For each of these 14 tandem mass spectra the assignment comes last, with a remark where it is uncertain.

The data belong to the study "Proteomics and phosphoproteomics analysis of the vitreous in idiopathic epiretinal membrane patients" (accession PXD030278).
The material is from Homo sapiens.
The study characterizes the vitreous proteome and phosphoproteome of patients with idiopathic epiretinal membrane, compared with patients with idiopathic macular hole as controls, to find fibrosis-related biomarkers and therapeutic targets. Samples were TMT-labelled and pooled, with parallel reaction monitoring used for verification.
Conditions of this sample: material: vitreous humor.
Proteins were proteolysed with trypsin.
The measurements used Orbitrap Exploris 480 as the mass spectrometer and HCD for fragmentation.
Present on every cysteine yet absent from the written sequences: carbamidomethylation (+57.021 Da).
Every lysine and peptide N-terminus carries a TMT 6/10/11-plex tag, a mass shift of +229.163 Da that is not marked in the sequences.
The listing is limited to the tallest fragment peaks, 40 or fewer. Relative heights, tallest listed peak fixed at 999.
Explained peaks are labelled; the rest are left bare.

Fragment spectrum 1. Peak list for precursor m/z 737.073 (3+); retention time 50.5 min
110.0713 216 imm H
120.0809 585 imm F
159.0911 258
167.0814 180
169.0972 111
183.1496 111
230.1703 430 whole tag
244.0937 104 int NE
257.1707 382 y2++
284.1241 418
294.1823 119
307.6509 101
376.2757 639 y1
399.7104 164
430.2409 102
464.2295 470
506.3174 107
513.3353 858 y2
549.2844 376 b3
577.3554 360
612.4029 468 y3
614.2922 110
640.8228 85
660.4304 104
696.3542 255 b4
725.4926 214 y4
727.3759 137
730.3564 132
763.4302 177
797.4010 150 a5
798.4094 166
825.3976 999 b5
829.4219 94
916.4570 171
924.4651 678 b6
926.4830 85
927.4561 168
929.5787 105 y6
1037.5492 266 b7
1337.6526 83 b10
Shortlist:
1. GFDFEVLNEGFLVHK - 0.99

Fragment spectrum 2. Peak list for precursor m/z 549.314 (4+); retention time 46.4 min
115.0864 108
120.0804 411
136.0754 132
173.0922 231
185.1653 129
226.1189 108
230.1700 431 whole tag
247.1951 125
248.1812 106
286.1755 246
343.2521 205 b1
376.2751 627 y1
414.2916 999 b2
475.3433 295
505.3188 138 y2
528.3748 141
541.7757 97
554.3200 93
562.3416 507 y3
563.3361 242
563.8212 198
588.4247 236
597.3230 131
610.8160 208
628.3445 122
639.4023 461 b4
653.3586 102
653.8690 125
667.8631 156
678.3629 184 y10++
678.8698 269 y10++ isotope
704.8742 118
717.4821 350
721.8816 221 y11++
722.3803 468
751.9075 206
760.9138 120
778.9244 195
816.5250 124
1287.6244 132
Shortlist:
1. IAPQLSTEELVSLGEK with a sodium ion in place of a proton (+21.982 Da) (unlocalised) - 0.90

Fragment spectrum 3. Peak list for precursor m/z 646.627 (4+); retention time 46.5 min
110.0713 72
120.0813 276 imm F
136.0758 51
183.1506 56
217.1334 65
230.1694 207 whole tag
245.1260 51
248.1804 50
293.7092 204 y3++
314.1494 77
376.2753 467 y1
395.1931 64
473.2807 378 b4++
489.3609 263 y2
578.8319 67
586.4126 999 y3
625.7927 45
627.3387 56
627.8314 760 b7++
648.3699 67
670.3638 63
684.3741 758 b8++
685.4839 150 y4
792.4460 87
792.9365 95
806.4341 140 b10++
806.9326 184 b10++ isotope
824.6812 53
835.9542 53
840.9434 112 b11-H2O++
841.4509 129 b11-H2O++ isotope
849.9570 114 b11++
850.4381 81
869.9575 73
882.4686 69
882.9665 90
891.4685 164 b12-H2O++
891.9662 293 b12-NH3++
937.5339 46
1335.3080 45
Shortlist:
1. TCPKPD[-18.0106]DLPFSTVVPLK - 0.45
2. TCPKPDD[-18.0106]LPFSTVVPLK - 0.45
3. another sequence or form - 0.10

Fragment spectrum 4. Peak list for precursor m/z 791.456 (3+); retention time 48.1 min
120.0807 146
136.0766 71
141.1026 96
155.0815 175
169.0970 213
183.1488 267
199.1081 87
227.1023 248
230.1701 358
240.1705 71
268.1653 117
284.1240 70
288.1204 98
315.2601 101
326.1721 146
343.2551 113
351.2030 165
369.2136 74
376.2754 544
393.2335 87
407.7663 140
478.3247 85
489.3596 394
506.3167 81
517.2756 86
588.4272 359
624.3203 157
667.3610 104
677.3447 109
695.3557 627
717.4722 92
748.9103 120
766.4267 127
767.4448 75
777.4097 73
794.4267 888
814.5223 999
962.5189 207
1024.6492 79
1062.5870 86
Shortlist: unknown

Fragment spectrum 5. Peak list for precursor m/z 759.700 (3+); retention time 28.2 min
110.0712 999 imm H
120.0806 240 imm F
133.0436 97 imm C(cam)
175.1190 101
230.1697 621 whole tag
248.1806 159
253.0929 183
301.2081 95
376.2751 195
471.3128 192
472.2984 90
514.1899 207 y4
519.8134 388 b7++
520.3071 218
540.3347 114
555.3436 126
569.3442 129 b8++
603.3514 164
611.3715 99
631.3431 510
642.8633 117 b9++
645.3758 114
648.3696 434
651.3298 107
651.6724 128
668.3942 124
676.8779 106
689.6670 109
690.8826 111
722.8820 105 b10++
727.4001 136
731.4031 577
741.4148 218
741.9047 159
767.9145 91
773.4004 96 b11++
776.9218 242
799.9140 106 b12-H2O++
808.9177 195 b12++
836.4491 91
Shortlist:
1. LVRPEVDVM[+15.9949]CTAFHDNE - 0.70
2. another sequence or form - 0.30

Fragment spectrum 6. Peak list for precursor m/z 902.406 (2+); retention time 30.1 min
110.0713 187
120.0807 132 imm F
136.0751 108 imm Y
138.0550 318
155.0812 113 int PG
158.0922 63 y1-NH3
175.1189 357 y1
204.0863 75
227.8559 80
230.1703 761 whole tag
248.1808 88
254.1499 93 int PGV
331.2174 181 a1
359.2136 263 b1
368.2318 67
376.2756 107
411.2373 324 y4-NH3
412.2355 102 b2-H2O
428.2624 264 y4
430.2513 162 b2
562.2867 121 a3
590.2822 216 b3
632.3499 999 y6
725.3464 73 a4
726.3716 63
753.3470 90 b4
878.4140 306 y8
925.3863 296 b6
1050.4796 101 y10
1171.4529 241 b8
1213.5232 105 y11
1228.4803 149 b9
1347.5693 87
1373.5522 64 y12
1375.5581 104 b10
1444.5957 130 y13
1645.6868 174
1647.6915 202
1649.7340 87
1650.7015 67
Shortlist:
1. EACYGDMDGFPGVR with an M+1 precursor - 0.99

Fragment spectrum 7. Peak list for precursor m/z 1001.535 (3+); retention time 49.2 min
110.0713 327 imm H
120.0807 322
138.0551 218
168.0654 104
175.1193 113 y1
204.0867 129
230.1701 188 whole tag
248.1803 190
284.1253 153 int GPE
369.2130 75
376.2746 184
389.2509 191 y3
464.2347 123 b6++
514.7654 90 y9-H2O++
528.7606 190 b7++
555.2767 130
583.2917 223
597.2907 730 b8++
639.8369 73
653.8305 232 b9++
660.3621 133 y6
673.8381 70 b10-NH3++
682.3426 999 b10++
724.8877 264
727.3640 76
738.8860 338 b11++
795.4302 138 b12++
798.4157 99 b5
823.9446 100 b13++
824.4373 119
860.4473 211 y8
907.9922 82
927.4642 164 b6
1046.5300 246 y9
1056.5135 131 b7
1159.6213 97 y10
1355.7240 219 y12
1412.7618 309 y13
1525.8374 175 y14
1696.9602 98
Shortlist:
1. ERGPEEEHLGILGPVIWAEVGDTIR with an M+1 precursor - 0.99

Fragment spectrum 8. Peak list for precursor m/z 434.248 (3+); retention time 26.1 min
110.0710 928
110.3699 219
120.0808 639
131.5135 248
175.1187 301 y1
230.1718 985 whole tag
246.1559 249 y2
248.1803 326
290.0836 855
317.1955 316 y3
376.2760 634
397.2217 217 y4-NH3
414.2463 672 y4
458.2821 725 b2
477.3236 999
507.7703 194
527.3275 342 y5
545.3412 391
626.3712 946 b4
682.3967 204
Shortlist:
1. DIPAM[+15.9949]LPAAR with an M+1 precursor - 0.99

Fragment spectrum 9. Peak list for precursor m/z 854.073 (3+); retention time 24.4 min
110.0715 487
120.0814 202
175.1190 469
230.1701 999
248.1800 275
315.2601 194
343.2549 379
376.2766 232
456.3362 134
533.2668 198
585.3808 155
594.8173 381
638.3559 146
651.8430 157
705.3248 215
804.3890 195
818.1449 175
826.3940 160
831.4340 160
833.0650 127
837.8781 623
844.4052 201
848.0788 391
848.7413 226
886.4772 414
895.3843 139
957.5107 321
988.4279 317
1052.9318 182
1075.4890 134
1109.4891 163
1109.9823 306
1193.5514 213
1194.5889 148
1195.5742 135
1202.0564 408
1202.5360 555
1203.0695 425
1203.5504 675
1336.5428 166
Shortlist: unknown

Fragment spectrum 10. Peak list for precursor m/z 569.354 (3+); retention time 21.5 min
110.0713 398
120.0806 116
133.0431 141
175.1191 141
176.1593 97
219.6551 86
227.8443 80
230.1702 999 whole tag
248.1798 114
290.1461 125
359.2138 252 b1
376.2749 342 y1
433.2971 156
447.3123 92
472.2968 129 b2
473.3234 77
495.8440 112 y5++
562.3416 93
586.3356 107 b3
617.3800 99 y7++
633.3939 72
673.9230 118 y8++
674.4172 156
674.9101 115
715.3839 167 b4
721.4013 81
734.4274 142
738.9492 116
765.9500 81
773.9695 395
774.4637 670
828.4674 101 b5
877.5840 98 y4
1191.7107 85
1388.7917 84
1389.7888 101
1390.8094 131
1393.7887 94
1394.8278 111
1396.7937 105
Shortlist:
1. ELNELGSKK with an M+1 precursor - 0.99

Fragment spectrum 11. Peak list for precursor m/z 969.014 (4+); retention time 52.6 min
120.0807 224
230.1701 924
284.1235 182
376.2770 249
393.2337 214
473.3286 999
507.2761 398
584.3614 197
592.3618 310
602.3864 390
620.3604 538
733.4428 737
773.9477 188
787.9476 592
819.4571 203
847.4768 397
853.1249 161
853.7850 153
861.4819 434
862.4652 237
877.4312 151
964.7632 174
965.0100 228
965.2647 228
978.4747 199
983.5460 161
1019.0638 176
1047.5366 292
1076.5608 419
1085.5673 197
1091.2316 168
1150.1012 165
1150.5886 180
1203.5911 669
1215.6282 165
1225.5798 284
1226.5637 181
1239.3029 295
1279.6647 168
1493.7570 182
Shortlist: not identified

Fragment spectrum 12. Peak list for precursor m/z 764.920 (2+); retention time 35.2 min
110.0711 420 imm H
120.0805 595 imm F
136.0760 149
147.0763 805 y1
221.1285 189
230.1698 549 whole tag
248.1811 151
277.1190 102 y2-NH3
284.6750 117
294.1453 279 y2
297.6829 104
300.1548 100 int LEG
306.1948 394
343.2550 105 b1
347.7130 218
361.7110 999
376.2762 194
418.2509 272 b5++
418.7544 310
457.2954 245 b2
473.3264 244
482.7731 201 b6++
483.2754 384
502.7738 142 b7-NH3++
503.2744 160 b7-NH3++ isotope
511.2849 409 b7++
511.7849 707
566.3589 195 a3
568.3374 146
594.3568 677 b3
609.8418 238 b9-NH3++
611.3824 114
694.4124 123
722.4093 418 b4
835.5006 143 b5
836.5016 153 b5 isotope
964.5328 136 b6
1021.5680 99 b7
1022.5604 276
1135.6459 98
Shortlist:
1. LNHQLEGLTFQ - 0.99

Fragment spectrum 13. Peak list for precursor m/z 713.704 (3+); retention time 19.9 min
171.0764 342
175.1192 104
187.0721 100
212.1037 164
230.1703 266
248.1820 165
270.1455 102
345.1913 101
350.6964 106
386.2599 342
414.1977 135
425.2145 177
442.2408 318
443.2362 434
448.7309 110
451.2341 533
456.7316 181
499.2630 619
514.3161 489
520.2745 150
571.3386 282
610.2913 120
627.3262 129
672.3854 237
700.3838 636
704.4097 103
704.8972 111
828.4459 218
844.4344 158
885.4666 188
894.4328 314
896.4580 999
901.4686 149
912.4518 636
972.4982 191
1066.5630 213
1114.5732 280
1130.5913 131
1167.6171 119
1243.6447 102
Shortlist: unknown

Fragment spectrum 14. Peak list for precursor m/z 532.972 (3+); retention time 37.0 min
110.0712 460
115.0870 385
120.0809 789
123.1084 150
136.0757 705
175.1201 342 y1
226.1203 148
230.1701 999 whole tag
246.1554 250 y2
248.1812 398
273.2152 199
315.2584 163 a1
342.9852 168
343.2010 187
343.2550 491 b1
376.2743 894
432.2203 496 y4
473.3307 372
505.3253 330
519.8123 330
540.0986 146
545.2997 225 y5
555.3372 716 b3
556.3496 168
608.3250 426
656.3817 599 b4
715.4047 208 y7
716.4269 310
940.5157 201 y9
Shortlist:
1. LPDTPQGLLGEAR with an M+1 precursor - 0.99